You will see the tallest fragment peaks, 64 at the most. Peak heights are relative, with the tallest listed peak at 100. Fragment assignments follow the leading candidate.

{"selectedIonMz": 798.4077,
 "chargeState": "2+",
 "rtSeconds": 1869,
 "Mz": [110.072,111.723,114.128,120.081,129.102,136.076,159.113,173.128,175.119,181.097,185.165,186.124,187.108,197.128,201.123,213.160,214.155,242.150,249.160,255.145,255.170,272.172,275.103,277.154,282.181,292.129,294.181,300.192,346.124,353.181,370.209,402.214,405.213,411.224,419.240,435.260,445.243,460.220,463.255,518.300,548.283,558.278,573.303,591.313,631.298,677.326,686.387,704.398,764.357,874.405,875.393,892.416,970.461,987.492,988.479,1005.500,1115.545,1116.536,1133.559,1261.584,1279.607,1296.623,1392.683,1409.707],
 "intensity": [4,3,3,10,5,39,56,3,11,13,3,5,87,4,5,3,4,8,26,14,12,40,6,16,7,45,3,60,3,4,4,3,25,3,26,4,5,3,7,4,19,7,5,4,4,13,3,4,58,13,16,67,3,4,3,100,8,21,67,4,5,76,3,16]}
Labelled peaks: {"y1 +R": 175.119, "y2 +P": 272.172, "y3 +F": 419.240, "y4 +E": 548.283, "y5 +E": 677.326, "y6 +S": 764.357, "y7 +Q": 892.416, "y8 +L": 1005.500, "y9 +Q": 1133.559, "y10 +Y": 1296.623, "y11 +I": 1409.707, "b2 +SV": 187.108, "b3 +I": 300.192, "b4 +Y": 463.255, "b5 +Q": 591.313, "b6 +L": 704.398, "y2-NH3": 255.145, "y3-NH3": 402.214, "y7-H2O": 874.405, "y7-NH3": 875.393, "y8-H2O": 987.492, "y8-NH3": 988.479, "y9-H2O": 1115.545, "y9-NH3": 1116.536, "y9-H2O²⁺": 558.278, "y11-NH3": 1392.683, "b3-H2O": 282.181, "b4-H2O": 445.243, "b5-H2O": 573.303, "b6-H2O": 686.387, "a2": 159.113, "a4": 435.260, "VI-CO internal": 185.165, "VI internal": 213.160, "QL-CO internal": 214.155, "QL internal": 242.150, "IY-CO internal": 249.160, "IY internal": 277.154, "YQ internal": 292.129, "SEE internal": 346.124, "QLQ internal": 370.209, "IYQ internal": 405.213, "IYQL internal": 518.300, "imm(F)": 120.081, "imm(Y)": 136.076}
Assignment: SVIYQLQSEEFPR
Certainty: firm, 99%
Molecular formula: C72H110N18O23 | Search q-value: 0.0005 | Protein's organism: Acetivibrio thermocellus | Stretches of unproven order: S1-V2

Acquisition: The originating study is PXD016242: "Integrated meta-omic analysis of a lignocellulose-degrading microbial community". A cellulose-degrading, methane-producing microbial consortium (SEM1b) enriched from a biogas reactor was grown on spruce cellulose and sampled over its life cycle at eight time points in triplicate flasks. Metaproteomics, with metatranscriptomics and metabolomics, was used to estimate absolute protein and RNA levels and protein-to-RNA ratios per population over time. The sample: organism: SEM1b microbial consortium (Ruminiclostridium thermocellum, Coprothermobacter proteolyticus, Methanothermobacter thermautotrophicus and others); material: cells from culture; medium: spruce cellulose medium; time: 13 h. Peptides were produced with trypsin as the protease. Data were collected with HCD fragmentation on Q Exactive.